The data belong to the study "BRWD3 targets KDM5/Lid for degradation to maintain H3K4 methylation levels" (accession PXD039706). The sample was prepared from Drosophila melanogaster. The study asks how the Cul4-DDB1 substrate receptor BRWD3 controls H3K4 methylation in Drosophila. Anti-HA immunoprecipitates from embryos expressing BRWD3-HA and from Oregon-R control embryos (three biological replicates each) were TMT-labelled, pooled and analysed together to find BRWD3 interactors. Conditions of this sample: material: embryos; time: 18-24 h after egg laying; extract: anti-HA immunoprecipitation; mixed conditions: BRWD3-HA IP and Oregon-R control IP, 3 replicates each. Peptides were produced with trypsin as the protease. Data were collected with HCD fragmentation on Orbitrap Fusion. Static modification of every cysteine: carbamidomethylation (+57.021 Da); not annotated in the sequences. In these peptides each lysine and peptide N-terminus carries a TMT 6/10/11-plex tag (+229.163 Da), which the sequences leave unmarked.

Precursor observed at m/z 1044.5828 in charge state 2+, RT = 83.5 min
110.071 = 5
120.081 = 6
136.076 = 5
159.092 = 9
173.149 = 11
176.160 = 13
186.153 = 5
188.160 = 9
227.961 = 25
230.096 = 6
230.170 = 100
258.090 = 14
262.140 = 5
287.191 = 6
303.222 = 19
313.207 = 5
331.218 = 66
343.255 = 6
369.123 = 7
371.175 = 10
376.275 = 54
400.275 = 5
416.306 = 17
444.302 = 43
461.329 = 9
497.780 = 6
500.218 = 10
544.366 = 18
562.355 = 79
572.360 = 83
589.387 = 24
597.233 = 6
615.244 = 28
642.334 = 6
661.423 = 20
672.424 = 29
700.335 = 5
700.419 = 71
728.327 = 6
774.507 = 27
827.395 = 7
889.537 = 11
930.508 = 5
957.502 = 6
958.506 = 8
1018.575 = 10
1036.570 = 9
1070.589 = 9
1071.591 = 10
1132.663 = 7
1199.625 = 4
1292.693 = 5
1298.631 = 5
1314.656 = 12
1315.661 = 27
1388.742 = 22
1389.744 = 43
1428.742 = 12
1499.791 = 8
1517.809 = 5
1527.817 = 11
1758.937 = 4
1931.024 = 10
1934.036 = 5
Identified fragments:
376.275: y1+ +K
562.355: y2+ +W
661.423: y3+ +V
774.507: y4+ +L
889.537: y5+ +D
1018.575: y6+ +E
1388.742: y9+ +PCI
331.218: b1+ +T
444.302: b2+ +I
572.360: b3+ +Q
700.419: b4+ +Q
957.502: b6+ +PC
1070.589: b7+ +I
1199.625: b8+ +E
1314.656: b9+ +D
303.222: a1+
416.306: a2+
544.366: a3+
672.424: a4+
230.096: int. PC-CO
258.090: int. PC
371.175: int. PCI
500.218: int. PCIE
615.244: int. PCIED
728.327: int. PCIEDL
159.092: imm. W
230.170: whole tag
1071.591: b7+ isotope
Candidate: TIQQPCIEDLVWK [99%]
Modifications: only the fixed ones; Chemical formula: C89[13C]8H156N20[15N]2O26S; Cleavages seen: 11 of 12; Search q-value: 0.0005; Protein: CAP, isoform R (CAP, Q966V0); Position in protein: 553-565; Neutral mass: 2087.151 Da; Termini: one end was not made by the enzyme